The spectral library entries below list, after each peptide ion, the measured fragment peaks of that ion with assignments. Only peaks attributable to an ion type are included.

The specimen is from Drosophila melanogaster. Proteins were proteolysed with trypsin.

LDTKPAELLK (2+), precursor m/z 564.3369
129.102 [99] [y(1)-H2O+]
130.087 [30] [y(1)-NH3+]
147.113 [58] [y(1)+]
201.124 [13] [a(2)+]
229.119 [25] [b(2)+]
260.198 [19] [y(2)+]
298.141 [16] [PAE internal]
411.225 [28] [PAEL internal]
524.308 [15] [PAELL internal]
573.366 [8] [y(5)+]
670.417 [100] [y(6)+]
798.512 [14] [y(7)+]
868.489 [14] [b(8)+]
899.567 [9] [y(8)+]
Confidence in the match: almost certain

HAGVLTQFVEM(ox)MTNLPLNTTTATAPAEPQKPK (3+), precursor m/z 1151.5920
110.071 [21] [Imm-H]
129.103 [17] [y(1)-H2O+]
183.150 [27] [LP-CO internal]
209.104 [51] [b(2)+]
211.145 [21] [LP internal]
216.099 [20] [TN internal]
226.120 [52] [PQ internal]
240.135 [12] [APA internal]
244.167 [28] [y(2)+]
266.125 [15] [b(3)+]
277.088 [12] [EM(ox) internal]
298.141 [15] [PAE internal]
325.189 [38] [NLP internal]
354.215 [78] [PQK internal]
365.195 [38] [b(4)+]
372.262 [17] [y(3)+]
426.237 [28] [TNLP internal]
477.267 [16] [b(9)++]
478.279 [34] [b(5)+]
523.251 [13] [PAEPQ internal]
541.789 [12] [b(10)++]
579.329 [14] [b(6)+]
597.375 [86] [y(5)+]
615.306 [22] [b(11)++]
651.348 [37] [PAEPQK internal]
707.385 [36] [b(7)+]
844.915 [31] [b(15)++]
854.452 [61] [b(8)+]
894.506 [100] [y(8)+]
953.522 [58] [b(9)+]
965.543 [27] [y(9)+]
1066.590 [40] [y(10)+]
1082.566 [49] [b(10)+]
1137.626 [28] [y(11)+]
1165.600 [15] [b(11)-CH4SO+]
1229.600 [30] [b(11)+]
1238.677 [30] [y(12)+]
1239.675 [31] [y(12)+ isotope]
1339.717 [30] [y(13)+]
1360.642 [11] [b(12)+]
1440.774 [20] [y(14)+]
1441.774 [24] [y(14)+ isotope]
1511.741 [15] [b(14)-CH4SO+]
1554.814 [13] [y(15)+]
1555.823 [18] [y(15)+ isotope]
1575.744 [20] [b(14)+]
1624.820 [23] [b(15)-CH4SO+]
1688.818 [44] [b(15)+]
1747.932 [11] [y(17)-NH3+]
1764.950 [41] [y(17)+]
1765.950 [57] [y(17)+ isotope]
Confidence in the match: almost certain

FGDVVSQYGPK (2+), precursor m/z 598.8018
120.081 [100] [Imm-F]
129.102 [8] [y(1)-H2O+]
130.087 [4] [y(1)-NH3+]
136.076 [12] [Imm-Y]
147.113 [7] [y(1)+]
169.098 [2] [VS-H2O internal]
171.149 [3] [VV-CO internal]
177.103 [13] [a(2)+]
187.108 [20] [VS internal]
199.146 [2] [VV internal]
205.098 [23] [b(2)+]
215.103 [4] [DV internal]
216.099 [6] [SQ internal]
226.156 [5] [y(2)-H2O+]
244.166 [20] [y(2)+]
272.125 [8] [GDV internal]
283.178 [2] [y(3)-H2O+]
301.189 [34] [y(3)+]
314.173 [2] [DVV internal]
315.168 [2] [VSQ internal]
320.126 [96] [b(3)+]
371.195 [4] [GDVV internal]
379.163 [2] [SQY internal]
391.200 [31] [a(4)+]
419.194 [10] [b(4)+]
464.253 [31] [y(4)+]
575.288 [6] [y(5)-NH3+]
592.310 [8] [y(5)+]
679.344 [81] [y(6)+]
760.403 [4] [y(7)-H2O+]
778.413 [87] [y(7)+]
877.481 [23] [y(8)+]
992.506 [24] [y(9)+]
1049.530 [34] [y(10)+]
Confidence in the match: almost certain